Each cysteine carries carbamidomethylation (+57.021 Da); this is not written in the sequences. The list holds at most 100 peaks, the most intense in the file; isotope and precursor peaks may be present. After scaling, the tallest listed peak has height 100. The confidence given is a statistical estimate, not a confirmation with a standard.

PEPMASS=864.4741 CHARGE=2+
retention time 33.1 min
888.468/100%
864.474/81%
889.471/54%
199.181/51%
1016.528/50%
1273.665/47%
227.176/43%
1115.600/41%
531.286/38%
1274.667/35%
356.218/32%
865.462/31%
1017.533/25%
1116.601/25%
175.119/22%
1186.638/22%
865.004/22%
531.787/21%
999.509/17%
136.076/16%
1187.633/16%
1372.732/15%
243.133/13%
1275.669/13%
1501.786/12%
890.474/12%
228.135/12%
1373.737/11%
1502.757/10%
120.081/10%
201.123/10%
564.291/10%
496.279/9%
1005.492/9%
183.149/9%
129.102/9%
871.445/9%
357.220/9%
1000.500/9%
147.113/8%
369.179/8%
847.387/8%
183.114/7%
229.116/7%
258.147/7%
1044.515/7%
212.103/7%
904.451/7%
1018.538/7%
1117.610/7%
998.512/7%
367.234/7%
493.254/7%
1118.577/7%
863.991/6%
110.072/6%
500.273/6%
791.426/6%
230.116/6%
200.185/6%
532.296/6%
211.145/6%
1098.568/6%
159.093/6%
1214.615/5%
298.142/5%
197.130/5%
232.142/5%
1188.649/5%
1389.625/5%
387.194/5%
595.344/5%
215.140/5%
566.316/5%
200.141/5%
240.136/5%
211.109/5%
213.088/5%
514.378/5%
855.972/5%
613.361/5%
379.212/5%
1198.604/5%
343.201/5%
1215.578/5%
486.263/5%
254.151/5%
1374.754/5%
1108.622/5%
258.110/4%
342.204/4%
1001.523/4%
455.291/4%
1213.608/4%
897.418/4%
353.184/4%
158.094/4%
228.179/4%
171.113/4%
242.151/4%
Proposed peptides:
1) LIEVSAVQPNIANFGR, probability 99%
Mods: none
Calculated monoisotopic mass: 1726.9366 Da
Mass error: -1.7 ppm
Intensity explained: 68%
Bonds covered: 13 of 15
Measured neutral mass: 1726.934 Da
Fragment ions:
ion	m/z
Imm-F	120.081
y1-NH3	158.094
int. AV	171.113
y1	175.119
a2	199.181
int. VQ-CO	200.141
a2 13C	200.185
int. PN	212.103
int. IE-CO	215.140
b2	227.176
int. VQ	228.135
b2 13C	228.179
y2	232.142
int. VSA-H2O	240.136
int. IE	243.133
int. VSA	258.147
int. IEV	342.204
b3	356.218
b3 13C	357.220
y3	379.212
b4	455.291
y4	493.254
y5	564.291
b6-H2O	595.344
b6	613.361
y7	791.426
parent-NH3++	855.972
parent++	864.474
y8-NH3	871.445
y8	888.468
y8 13C	889.471
y8 13C2	890.474
y9-NH3	999.509
y9	1016.528
y9 13C	1017.533
y9 13C2	1018.538
y10-NH3	1098.568
y10	1115.600
y10 13C	1116.601
y10 13C2	1117.610
y11	1186.638
y11 13C	1187.633
y12	1273.665
y12 13C	1274.667
y12 13C2	1275.669
y13	1372.732
y13 13C	1373.737
y14	1501.786

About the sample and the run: Sample source (organism): Homo sapiens. Sample details: strain: U2OS; material: cells; genotype: TMEM55B wild type-GFP expression (adenovirus); treatment: sodium arsenite; dose: 300 µM; time: 2 h; extract: GFP pull-down, gel band, chymotrypsin digest. Recorded with HCD fragmentation (instrument: Orbitrap Fusion Lumos).